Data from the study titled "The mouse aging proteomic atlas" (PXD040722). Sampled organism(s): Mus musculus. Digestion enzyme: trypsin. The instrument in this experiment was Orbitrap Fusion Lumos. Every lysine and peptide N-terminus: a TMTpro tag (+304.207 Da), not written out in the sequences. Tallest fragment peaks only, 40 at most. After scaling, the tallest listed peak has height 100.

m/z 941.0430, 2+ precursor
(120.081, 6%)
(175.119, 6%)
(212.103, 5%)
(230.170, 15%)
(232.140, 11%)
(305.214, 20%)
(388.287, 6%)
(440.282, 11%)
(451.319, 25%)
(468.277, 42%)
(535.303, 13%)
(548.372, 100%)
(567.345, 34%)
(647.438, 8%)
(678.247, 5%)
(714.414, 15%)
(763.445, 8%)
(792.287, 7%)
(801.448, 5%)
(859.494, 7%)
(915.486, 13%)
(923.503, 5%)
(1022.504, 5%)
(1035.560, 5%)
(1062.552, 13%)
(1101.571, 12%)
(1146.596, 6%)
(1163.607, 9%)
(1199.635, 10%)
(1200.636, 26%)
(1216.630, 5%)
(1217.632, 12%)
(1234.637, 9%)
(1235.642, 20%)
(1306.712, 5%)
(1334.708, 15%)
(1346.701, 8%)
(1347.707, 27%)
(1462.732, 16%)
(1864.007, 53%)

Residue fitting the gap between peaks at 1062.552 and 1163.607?
The gap amounts to 101.055; the matching residue is threonine (T) at residue mass 101.048.

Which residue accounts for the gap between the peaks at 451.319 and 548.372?
The observed gap, 97.053, agrees with the residue mass of proline (P), 97.053.

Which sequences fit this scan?
YVFSNFTAVPK, secure, 99%

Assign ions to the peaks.
imm. F 120.081, tag ion 305.214, a1 440.282, y1 451.319, b1 468.277, y2 548.372, b2 567.345, y3 647.438, b3 714.414, b4 801.448, b5 915.486, b6 1062.552, b7 1163.607, b8-H2O 1216.630, b8 1234.637

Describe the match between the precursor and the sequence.
The deviation from the calculated m/z of 941.0419 is +1.1 ppm.

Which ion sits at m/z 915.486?
You are looking at b5 at m/z 915.486, which corresponds to the first 5 residues (YVFSN), charge 1+.

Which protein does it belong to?
Tuberin (Tsc2, Q61037), residues 1033 to 1043.